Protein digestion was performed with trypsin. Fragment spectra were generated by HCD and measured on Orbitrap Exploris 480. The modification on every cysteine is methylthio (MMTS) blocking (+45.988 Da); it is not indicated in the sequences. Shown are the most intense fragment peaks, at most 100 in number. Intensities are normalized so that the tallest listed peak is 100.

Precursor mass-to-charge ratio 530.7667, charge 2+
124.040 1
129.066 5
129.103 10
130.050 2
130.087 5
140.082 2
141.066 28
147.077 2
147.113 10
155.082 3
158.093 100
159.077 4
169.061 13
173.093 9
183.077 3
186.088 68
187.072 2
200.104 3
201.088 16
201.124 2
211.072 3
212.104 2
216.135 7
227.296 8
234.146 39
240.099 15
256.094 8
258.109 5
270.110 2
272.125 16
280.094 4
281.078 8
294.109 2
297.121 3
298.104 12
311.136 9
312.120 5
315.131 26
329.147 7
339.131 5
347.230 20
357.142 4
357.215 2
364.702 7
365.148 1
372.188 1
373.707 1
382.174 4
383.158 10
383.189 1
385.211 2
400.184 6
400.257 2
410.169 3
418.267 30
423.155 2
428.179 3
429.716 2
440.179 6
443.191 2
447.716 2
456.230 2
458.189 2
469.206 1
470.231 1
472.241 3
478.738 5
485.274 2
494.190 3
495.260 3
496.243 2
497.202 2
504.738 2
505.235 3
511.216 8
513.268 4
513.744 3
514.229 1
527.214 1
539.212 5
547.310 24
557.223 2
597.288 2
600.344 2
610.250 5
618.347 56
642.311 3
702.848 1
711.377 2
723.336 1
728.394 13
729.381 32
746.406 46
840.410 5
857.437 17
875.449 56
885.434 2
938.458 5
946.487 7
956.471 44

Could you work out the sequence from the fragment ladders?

Precursor record: m/z 530.7667 | charge 2+ | neutral mass 1059.519 Da.

y series, read from the C-terminus, beginning at water plus a proton (19.018):
y1 147.113: +128.095 = K
y2 234.146: +87.033 = S
y3 347.230: +113.084 = L/I
y4 418.267: +71.037 = A
y5 547.310: +129.043 = E
y6 618.347: +71.037 = A
y7 746.406: +128.059 = Q
y8 875.449: +129.043 = E
y9 946.487: +71.038 = A
The whole peptide (MH+) lies 114.04 above the last y ion, matching N

The b ions, taken from the N-terminus, build up from a proton (1.007):
b2 186.088: +185.081 = possibly A + N, or G + Q
b3 315.131: +129.043 = E
b4 443.191: +128.060 = Q
b5 514.229: +71.038 = A

Match = NAEQAEALSK, mass (calc.) = 1059.520 Da. The ladders do not distinguish L from I.

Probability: 99%
Fragment matches:
  129.103 y1-H2O
  130.087 y1-NH3
  147.113 y1
  158.093 a2
  169.061 b2-NH3
  173.093 int(AE-CO)
  183.077 int(AE-H2O)
  186.088 b2
  200.104 int(QA)
  201.088 int(AE)
  201.124 int(LS)
  216.135 y2-H2O
  234.146 y2
  240.099 int(EQ-H2O)
  258.109 int(EQ)
  272.125 int(AEA)
  297.121 b3-H2O
  298.104 b3-NH3
  311.136 int(AEQ-H2O)
  315.131 b3
  329.147 int(AEQ)
  347.230 y3
  364.702 y7-H2O++
  373.707 y7++
  385.211 int(AEAL)
  400.184 int(AEQA)
  400.257 y4-H2O
  418.267 y4
  429.716 y8-NH3++
  443.191 b4
  458.189 int(EQAE)
  497.202 b5-NH3
  514.229 b5
  547.310 y5
  618.347 y6
  728.394 y7-H2O
  729.381 y7-NH3
  746.406 y7
  857.437 y8-H2O
  875.449 y8
  946.487 y9